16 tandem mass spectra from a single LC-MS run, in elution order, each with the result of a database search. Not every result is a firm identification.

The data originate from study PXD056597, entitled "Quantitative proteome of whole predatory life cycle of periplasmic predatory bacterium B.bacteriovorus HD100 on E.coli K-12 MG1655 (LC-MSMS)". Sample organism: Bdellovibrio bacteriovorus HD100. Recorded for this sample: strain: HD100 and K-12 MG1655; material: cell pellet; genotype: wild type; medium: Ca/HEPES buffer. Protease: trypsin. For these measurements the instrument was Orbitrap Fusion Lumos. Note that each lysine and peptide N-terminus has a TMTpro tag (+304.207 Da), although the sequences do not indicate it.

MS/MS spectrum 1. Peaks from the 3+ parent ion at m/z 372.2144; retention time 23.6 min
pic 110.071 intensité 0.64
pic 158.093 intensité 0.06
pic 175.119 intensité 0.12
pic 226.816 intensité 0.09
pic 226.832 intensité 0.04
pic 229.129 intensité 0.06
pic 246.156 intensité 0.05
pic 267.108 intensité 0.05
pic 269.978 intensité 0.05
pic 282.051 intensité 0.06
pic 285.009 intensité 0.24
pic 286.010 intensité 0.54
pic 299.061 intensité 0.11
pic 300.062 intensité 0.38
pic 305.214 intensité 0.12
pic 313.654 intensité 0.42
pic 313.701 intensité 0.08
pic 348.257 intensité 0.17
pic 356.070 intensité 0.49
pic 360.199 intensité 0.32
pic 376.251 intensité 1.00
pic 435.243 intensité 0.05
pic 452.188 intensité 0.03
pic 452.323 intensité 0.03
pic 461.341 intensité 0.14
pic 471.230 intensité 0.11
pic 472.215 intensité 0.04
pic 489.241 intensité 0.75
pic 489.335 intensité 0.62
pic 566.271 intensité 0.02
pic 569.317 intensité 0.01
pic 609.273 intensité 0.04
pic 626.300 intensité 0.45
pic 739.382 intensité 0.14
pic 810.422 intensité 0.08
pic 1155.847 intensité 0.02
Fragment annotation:
m/z 376.251: b1
m/z 489.241: y4
m/z 110.071: Imm-H
m/z 489.335: b2
m/z 626.300: y5
m/z 313.654: y5 2+
m/z 360.199: y3
m/z 348.257: a1
m/z 739.382: y6
m/z 461.341: a2
m/z 305.214: intact tag
m/z 175.119: y1
m/z 471.230: y4-H2O
m/z 313.701: b3 2+
m/z 229.129: y2-NH3
m/z 158.093: y1-NH3
m/z 435.243: b5 2+
m/z 267.108: int HE
m/z 246.156: y2
m/z 472.215: y4-NH3
m/z 609.273: y5-NH3
m/z 452.188: int HENA
What it could be:
- AIHENAR (confidence 99%)
PTMs: only the fixed ones | Source protein: Hypthetical protein (Bd2100, Q6MLB4)

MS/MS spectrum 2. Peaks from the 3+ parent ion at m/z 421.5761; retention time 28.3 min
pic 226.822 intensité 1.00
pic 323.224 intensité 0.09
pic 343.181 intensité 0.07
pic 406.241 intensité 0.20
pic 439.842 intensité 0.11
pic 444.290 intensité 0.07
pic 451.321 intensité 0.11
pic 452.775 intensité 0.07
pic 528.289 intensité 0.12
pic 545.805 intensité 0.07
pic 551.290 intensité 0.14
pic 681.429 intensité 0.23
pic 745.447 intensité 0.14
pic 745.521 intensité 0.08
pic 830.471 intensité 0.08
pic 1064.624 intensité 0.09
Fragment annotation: none
What it could be: unassigned

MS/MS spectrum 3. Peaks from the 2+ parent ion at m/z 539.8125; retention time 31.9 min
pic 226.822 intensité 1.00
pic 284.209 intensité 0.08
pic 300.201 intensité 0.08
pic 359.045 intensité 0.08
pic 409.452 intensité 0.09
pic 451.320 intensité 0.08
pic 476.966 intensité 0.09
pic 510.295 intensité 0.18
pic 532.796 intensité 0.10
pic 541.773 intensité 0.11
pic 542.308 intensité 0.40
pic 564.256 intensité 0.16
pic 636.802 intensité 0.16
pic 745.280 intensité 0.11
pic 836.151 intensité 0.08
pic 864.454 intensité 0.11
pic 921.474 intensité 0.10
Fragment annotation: none
What it could be: unidentified

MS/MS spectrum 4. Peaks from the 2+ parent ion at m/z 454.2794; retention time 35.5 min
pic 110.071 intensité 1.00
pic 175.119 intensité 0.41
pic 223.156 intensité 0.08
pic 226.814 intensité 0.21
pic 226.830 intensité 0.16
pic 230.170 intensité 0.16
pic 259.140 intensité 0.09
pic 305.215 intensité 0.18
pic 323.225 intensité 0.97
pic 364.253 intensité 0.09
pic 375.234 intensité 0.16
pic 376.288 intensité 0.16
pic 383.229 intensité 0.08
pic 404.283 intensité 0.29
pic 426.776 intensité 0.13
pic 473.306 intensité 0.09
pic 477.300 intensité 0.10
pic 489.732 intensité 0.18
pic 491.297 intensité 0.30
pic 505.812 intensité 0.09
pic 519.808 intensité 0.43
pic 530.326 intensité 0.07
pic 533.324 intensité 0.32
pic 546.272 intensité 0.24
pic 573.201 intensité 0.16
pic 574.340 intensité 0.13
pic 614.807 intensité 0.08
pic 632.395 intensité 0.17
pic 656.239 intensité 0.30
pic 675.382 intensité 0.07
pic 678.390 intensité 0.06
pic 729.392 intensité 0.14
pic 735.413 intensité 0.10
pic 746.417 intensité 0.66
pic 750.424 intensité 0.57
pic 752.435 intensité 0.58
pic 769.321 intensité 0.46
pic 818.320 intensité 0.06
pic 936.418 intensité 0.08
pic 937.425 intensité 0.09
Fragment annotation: none
What it could be: none found

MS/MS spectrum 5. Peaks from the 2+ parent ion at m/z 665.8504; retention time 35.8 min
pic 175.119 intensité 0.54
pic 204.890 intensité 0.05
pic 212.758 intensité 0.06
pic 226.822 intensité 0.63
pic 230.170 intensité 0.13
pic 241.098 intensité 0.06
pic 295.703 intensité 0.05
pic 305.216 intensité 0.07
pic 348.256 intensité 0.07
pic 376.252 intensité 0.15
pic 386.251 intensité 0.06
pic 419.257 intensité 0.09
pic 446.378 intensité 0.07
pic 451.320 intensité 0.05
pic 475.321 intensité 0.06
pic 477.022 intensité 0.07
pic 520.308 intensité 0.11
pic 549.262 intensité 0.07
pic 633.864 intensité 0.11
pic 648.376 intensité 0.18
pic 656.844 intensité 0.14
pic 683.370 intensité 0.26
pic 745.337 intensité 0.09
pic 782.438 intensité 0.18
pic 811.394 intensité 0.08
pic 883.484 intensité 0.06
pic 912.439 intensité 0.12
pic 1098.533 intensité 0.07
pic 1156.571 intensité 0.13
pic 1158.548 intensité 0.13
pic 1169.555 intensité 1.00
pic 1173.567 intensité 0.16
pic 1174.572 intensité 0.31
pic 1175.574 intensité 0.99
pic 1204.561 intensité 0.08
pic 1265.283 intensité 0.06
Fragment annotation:
m/z 175.119: y1
m/z 683.370: b3
m/z 782.438: b4
m/z 656.844: prec-H2O 2+
m/z 1156.571: b8
m/z 912.439: y8
m/z 520.308: b2
m/z 419.257: b1
m/z 811.394: y7
m/z 549.262: y5
m/z 305.216: intact tag
m/z 883.484: b5
What it could be:
- NTYVTSADR (confidence 99%)
PTMs: only the fixed ones | Source protein: Lipoprotein (Bd2382, Q6MKK6)

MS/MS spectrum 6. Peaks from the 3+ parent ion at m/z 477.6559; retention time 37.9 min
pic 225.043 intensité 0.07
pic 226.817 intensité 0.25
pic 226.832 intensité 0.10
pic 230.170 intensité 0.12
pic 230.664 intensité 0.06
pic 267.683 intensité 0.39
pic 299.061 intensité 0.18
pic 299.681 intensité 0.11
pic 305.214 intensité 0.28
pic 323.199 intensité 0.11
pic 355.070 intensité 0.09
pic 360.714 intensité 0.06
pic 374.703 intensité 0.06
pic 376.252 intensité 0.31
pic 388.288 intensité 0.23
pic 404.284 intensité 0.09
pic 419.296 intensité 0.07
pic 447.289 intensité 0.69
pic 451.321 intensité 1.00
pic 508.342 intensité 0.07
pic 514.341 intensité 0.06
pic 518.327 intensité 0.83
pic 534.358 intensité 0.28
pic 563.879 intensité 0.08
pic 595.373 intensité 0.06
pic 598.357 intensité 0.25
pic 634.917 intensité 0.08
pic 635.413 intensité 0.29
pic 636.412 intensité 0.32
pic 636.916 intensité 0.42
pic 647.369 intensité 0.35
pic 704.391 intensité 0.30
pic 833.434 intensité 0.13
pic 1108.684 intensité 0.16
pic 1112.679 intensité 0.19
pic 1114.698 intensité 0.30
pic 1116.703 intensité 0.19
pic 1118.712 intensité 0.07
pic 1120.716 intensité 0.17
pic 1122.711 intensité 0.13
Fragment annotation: none
What it could be: not identified

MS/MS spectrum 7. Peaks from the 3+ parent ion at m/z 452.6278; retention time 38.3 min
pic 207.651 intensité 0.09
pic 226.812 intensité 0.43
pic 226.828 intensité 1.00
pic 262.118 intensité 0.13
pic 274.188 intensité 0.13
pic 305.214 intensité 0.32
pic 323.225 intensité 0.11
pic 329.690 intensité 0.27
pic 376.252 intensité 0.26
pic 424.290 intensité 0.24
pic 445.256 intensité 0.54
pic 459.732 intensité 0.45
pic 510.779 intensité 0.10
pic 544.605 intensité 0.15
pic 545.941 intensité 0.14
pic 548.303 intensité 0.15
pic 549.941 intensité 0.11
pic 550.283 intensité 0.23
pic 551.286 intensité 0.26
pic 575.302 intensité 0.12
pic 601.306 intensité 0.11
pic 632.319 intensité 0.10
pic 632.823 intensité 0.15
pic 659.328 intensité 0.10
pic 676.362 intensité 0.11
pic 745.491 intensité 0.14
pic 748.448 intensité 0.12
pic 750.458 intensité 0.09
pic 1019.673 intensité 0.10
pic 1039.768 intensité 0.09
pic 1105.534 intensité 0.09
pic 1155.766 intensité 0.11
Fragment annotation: none
What it could be: unknown

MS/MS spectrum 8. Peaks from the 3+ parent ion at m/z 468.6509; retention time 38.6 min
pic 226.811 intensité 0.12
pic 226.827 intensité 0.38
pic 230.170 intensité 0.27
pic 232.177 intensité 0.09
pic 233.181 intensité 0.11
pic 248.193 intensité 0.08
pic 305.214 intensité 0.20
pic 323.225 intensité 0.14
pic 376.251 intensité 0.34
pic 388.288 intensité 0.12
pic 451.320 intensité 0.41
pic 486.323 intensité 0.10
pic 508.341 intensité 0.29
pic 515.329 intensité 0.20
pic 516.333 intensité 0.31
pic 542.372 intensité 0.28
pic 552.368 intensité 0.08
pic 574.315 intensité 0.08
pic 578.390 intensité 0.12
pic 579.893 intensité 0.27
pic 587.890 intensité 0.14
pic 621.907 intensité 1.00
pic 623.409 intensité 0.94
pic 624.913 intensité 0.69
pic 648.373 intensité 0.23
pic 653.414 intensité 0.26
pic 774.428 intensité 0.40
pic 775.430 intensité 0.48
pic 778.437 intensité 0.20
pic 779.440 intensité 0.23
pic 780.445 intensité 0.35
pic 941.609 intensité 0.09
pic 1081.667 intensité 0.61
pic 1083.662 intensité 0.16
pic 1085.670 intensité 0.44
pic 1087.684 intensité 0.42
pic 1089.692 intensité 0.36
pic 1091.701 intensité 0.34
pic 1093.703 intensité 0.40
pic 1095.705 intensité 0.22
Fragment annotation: none
What it could be: no reliable match

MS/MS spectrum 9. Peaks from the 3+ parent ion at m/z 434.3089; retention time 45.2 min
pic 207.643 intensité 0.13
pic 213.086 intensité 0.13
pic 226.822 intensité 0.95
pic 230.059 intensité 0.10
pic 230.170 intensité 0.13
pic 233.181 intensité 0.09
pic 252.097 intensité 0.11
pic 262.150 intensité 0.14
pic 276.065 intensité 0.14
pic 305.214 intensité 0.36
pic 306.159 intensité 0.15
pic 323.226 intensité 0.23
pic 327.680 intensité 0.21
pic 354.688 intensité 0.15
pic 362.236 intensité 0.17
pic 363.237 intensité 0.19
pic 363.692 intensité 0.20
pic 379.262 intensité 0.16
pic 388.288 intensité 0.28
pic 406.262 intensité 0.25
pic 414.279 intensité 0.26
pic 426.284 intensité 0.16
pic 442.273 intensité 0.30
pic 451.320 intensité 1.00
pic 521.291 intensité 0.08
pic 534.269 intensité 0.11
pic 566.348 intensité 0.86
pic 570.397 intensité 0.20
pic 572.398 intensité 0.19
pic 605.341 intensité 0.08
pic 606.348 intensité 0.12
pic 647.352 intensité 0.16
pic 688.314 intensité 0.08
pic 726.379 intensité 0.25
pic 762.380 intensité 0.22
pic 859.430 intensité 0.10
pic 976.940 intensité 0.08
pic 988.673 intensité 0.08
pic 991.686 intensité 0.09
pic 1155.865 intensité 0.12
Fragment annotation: none
What it could be: unassigned

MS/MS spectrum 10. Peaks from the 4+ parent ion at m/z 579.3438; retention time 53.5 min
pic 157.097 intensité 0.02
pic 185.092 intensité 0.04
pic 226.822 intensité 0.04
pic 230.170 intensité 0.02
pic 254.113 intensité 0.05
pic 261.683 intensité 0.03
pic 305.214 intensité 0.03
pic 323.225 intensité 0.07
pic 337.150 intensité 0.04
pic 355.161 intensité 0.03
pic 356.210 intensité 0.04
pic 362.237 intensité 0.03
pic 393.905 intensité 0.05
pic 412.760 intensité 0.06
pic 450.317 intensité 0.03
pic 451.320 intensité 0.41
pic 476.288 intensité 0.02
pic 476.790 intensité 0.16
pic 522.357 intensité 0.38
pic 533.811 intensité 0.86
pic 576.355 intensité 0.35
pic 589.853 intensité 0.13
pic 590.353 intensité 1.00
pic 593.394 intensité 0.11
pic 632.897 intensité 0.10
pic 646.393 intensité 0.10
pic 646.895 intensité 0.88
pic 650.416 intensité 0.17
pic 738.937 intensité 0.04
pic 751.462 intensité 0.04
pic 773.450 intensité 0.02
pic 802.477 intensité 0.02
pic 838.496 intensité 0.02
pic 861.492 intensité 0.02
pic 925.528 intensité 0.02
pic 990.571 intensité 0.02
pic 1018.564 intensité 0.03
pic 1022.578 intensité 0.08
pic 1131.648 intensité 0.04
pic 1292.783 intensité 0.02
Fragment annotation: none
What it could be: no peptide assigned

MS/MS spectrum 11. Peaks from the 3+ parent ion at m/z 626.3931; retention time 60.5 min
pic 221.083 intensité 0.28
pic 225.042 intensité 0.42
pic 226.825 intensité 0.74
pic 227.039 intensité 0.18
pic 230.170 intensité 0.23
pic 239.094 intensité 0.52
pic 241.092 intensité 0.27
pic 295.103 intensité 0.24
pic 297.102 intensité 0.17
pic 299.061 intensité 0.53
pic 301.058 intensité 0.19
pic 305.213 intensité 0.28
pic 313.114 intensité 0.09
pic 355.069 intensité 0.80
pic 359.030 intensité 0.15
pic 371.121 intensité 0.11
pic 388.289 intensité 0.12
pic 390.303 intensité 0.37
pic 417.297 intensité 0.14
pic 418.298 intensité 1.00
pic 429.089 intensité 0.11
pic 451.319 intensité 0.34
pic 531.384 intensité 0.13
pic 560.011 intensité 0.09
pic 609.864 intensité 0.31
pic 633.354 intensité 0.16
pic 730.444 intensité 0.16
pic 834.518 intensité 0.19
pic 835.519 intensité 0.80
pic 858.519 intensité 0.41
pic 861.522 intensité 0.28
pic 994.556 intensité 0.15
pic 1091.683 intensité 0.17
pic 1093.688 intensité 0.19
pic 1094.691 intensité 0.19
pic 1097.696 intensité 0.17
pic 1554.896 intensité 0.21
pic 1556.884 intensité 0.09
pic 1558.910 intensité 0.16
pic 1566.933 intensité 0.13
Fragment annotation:
m/z 418.298: b1
m/z 390.303: a1
m/z 451.319: y1
m/z 609.864: y5 2+
m/z 305.213: intact tag
m/z 861.522: b5-H2O
m/z 730.444: y7 2+
m/z 994.556: b6
m/z 531.384: b2
What it could be:
- ILQGYDKK (confidence 70%)
- something unlisted (confidence 30%)

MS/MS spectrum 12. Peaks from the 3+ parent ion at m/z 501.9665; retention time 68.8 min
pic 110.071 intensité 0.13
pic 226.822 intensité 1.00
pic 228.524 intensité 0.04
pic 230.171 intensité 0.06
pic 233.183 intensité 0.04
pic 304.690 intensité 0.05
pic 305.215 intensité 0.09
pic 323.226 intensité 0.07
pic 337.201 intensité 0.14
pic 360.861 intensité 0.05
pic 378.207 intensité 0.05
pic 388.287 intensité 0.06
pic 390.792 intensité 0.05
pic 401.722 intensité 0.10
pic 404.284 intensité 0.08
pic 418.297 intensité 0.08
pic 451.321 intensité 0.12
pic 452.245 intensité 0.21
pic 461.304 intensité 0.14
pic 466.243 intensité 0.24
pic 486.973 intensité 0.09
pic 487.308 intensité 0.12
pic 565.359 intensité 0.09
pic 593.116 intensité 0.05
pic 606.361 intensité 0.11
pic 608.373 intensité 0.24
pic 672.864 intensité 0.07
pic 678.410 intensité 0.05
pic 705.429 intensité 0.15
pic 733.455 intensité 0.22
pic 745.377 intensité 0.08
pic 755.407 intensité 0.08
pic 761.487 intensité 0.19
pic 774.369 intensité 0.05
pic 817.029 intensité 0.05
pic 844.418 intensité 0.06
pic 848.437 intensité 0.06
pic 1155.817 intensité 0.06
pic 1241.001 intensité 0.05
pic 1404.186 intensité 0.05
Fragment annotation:
m/z 608.373: b3
m/z 461.304: b2
m/z 451.321: y1
m/z 565.359: y2
m/z 305.215: intact tag
m/z 755.407: b4
What it could be:
- GVFM[Oxidation]LANK (confidence 90%)
PTMs: oxidation on M4 | Source protein: Predicted Zn-dependent protease (Bd0700, Q6MPY8)

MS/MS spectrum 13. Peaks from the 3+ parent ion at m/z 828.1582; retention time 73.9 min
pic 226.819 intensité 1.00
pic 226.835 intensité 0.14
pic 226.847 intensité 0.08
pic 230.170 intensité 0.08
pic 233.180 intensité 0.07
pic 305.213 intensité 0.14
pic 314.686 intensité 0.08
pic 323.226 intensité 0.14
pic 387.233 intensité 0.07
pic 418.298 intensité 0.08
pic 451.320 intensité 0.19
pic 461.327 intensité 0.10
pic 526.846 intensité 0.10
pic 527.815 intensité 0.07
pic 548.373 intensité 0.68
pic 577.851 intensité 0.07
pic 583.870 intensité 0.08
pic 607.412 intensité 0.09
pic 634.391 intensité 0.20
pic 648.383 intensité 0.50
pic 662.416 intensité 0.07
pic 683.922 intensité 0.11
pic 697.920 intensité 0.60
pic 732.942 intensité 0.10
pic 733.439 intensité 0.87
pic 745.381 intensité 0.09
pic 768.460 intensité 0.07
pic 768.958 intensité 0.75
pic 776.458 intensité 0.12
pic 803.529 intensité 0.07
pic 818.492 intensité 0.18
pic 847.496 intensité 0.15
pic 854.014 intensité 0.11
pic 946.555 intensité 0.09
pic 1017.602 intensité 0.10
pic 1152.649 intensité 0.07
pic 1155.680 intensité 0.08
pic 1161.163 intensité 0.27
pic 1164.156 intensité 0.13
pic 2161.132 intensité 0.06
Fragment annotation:
m/z 733.439: b8 2+
m/z 768.958: b9 2+
m/z 548.373: y2
m/z 697.920: b7 2+
m/z 648.383: b6 2+
m/z 451.320: y1
m/z 818.492: b10 2+
m/z 847.496: y5
m/z 305.213: intact tag
m/z 776.458: y4
m/z 854.014: b11 2+
m/z 461.327: b3 2+
m/z 1017.602: y7
m/z 526.846: b4 2+
m/z 583.870: b5 2+
m/z 662.416: y3
What it could be:
- KALMNEVAAVANNPK (confidence 99%)
PTMs: only the fixed ones | Source protein: Adventurous gliding motility protein U (Bd0417, Q6MQP3)

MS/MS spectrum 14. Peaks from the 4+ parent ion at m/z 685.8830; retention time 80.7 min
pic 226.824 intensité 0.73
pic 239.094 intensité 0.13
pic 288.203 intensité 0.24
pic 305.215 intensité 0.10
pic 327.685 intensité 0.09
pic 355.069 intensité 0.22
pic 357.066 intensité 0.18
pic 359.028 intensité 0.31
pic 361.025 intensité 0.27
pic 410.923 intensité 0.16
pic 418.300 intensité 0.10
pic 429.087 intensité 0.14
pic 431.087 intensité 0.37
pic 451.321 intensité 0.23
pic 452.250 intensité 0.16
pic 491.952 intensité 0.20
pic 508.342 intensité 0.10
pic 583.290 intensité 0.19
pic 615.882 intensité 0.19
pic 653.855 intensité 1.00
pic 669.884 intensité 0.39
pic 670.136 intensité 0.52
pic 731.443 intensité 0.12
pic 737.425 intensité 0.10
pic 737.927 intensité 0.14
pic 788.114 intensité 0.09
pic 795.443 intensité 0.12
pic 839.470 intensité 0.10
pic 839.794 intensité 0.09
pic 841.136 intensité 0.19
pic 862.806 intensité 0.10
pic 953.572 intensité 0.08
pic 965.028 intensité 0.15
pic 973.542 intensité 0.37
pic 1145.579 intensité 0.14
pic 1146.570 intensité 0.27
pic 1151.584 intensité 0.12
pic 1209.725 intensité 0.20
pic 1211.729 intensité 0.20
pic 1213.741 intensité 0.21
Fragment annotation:
m/z 670.136: prec-CH4SO 4+ isotope
m/z 669.884: prec-CH4SO 4+
m/z 973.542: y14 2+
m/z 288.203: y2
m/z 1213.741: y7-NH3
m/z 491.952: y10 3+
m/z 615.882: y7 2+
m/z 583.290: b2
m/z 410.923: y7 3+
m/z 452.250: b1
m/z 965.028: y14-NH3 2+
m/z 737.927: y10 2+ isotope
m/z 795.443: b4
m/z 731.443: b4-CH4SO
m/z 305.215: intact tag
m/z 737.425: y10 2+
What it could be:
- M[Oxidation]MVLPFLDAGDKRPQELR (confidence 80%)
- MM[Oxidation]VLPFLDAGDKRPQELR (confidence 5%)
Source protein: Flagellar assembly protein T C-terminal domain-containing protein (Bd2076, Q6MLD6)

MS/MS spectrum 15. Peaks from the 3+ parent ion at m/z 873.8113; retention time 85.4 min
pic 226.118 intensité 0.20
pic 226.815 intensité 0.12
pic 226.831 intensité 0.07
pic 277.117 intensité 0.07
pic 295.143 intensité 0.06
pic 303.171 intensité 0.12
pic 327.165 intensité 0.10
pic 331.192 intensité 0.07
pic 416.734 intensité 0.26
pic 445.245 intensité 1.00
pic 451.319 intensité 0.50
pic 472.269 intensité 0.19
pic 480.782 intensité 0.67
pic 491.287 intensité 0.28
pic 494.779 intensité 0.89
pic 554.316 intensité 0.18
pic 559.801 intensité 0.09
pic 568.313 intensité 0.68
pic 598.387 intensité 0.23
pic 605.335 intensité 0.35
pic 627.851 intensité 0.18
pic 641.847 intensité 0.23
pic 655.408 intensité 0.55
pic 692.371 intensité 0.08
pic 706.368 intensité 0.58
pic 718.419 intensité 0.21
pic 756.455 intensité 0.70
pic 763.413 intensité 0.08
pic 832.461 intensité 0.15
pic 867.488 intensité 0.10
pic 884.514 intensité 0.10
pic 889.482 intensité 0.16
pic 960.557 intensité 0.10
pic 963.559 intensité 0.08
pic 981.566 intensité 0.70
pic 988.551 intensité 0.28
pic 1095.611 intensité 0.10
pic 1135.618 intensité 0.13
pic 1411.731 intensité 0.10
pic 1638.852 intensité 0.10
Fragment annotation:
m/z 445.245: b5 2+
m/z 494.779: b6 2+
m/z 756.455: y4
m/z 981.566: y6
m/z 568.313: b7 2+
m/z 706.368: b9 2+
m/z 655.408: y3
m/z 451.319: y1
m/z 605.335: b2
m/z 988.551: b6
m/z 491.287: y6 2+
m/z 416.734: b4 2+
m/z 598.387: y2
m/z 641.847: b8 2+
m/z 718.419: b3
m/z 226.118: int PQ
m/z 889.482: b5
m/z 832.461: b4
m/z 1135.618: b7
m/z 303.171: b2 2+
m/z 867.488: y5-NH3
m/z 1638.852: b11
m/z 884.514: y5
m/z 1411.731: b9
m/z 327.165: int PQT
m/z 960.557: a6
m/z 1095.611: y7
m/z 559.801: b7-NH3 2+
m/z 963.559: y6-H2O
m/z 277.117: int FE
m/z 295.143: int FF
What it could be:
- YHLNGVFFELNPQTGFK (confidence 99%)
PTMs: only the fixed ones | Source protein: Beta sliding clamp (dnaN, Q6MRS0)

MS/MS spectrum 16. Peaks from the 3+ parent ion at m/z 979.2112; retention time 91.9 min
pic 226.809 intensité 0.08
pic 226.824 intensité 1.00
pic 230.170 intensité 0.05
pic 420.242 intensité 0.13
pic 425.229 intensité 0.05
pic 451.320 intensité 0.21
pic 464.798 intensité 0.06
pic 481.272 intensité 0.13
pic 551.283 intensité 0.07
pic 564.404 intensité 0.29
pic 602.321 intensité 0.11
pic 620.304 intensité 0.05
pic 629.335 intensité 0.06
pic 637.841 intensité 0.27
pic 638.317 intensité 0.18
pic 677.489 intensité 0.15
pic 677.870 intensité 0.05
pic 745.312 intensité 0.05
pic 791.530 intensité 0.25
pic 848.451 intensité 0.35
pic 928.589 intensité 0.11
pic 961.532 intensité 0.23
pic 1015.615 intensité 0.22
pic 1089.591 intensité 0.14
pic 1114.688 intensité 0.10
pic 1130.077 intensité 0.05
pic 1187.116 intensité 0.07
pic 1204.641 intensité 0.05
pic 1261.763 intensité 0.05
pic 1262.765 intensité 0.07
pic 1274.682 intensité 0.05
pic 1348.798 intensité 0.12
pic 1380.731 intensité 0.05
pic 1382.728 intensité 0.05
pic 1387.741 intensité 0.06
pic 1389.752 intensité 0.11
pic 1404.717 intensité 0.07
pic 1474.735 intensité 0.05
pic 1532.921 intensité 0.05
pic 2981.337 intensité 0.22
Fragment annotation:
m/z 848.451: b5
m/z 564.404: y2
m/z 791.530: y4
m/z 961.532: b6
m/z 1015.615: y6
m/z 451.320: y1
m/z 638.317: b3
m/z 677.489: y3
m/z 1089.591: b7
m/z 420.242: b1
m/z 1348.798: y9
m/z 928.589: y5
m/z 1114.688: y7
m/z 551.283: b2
m/z 1262.765: y8 isotope
m/z 464.798: y5 2+
m/z 620.304: b3-H2O
m/z 1130.077: b18 2+
m/z 1274.682: b9
m/z 1532.921: y11
m/z 1261.763: y8
m/z 1474.735: b11
What it could be:
- DMSPLLQNAEALSFVSHNLLK (confidence 99%)
PTMs: only the fixed ones | Source protein: Adenine phosphoribosyltransferase (apt, Q6MPK7)